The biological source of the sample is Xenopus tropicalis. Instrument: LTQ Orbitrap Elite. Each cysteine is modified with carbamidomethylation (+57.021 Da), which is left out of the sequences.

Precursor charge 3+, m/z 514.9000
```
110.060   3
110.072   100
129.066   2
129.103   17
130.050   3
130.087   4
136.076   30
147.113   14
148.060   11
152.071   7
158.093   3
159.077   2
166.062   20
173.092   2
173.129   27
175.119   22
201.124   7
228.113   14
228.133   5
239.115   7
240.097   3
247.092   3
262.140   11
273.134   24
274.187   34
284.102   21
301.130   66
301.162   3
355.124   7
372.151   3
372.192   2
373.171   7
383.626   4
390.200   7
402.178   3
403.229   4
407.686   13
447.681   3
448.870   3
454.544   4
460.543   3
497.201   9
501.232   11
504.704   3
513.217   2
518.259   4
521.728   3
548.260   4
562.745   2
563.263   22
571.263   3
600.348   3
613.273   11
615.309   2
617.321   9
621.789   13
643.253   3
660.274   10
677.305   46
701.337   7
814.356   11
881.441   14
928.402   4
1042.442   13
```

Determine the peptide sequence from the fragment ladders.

Precursor: m/z 514.9000; charge: 3+; neutral mass: 1541.678 Da.

The y series goes from the C-terminus, and its starting value is water plus a proton (19.018):
y1 175.119: +156.101 = R
y2 274.187: +99.068 = V
y3 403.229: +129.042 = E
y4 563.263: +160.034 = C(+57.02)
y5 677.305: +114.042 = N
y6 814.356: +137.051 = H
y7 928.402: +114.046 = N
y8 1042.442: +114.040 = N
Gap from the last y ion to MH+: 500.24 = an unread stretch

Series: b; read from: N-terminus; start: a proton (1.007):
b2 301.130: +300.123 = a gap that could be H + Y, or N + W
b3 402.178: +101.048 = T

The complement of y 1042.442 lies 99.07 from b 402.178: V

Partial sequence: [300.123 Da]TVNNHNCEVR.

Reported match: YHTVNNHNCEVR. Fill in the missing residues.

YH accounts for the 300.123 gap (calc. 300.122).
The whole peptide comes to 1541.679 Da, against 1541.678 measured.

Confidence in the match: very strong
Fragment annotation: {"110.072": "immonium H", "136.076": "immonium Y", "158.093": "y1-NH3", "173.129": "TV-CO internal", "175.119": "y1", "201.124": "TV internal", "239.115": "HT internal", "273.134": "a2", "274.187": "y2", "301.130": "b2", "402.178": "b3", "403.229": "y3", "407.686": "y6++", "460.543": "y11+++", "513.217": "y8-NH3++", "521.728": "y8++", "562.745": "y9-NH3++", "563.263": "y4", "571.263": "y9++", "613.273": "y10-NH3++", "621.789": "y10++", "660.274": "y5-NH3", "677.305": "y5", "814.356": "y6", "928.402": "y7", "1042.442": "y8"}